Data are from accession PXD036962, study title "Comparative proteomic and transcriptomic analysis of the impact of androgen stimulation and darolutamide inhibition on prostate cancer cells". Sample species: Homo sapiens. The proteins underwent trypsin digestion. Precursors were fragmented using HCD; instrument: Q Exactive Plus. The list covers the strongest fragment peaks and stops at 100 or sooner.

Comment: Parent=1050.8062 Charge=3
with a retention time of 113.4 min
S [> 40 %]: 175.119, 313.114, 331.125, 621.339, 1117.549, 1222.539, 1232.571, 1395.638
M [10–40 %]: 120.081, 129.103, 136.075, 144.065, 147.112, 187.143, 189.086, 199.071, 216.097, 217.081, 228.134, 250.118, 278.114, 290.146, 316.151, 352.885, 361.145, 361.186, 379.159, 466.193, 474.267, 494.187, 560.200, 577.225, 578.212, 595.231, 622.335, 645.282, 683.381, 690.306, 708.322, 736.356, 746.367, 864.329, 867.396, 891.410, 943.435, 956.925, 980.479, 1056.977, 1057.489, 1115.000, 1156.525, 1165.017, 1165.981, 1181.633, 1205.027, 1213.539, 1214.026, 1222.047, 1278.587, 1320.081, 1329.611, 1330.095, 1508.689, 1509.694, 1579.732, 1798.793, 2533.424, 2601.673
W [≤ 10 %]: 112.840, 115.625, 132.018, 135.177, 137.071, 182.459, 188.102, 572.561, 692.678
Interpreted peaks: 175.119: y1 +R | 290.146: y2 +D | 361.186: y3 +A | 474.267: y4 +L | 621.339: y5 +F | 736.356: y6 +D | 867.396: y7 +M | 980.479: y8 +L | 1117.549: y9 +H | 1232.571: y10 +D | 1395.638: y11 +Y | 1579.732: y13 +AL | 956.925: y15^2 +DW[Dioxidation] | 1056.977: y17^2 +SL | 1165.017: y19^2 +TD | 1222.047: y20^2 +N | 1278.587: y21^2 +L | 217.081: b2 +DT | 331.125: b3 +N | 494.187: b4 +Y | 595.231: b5 +T | 708.322: b6 +L | 1156.525: y19-17^2 | 1213.539: y20-17^2 | 1509.694: y25-17^2 | 199.071: b2-18 | 313.114: b3-18 | 577.225: b5-18 | 578.212: b5-17 | 690.306: b6-18 | 189.086: a2 | 466.193: a4 | 188.102: internal TN-28 | 216.097: internal TN | 228.134: internal LN | 250.118: internal NY-28 | 278.114: internal NY | 316.151: internal DSL | 379.159: internal TNY | 120.081: imm(F) | 136.075: imm(Y) | 1222.539: y20^2 isotope
Peptide: DTNYTLNTDSLDW[Dioxidation]ALYDHLMDFLADR
Posterior probability: 85%
Modifications: dioxidation on W13; Error: +1.4 ppm; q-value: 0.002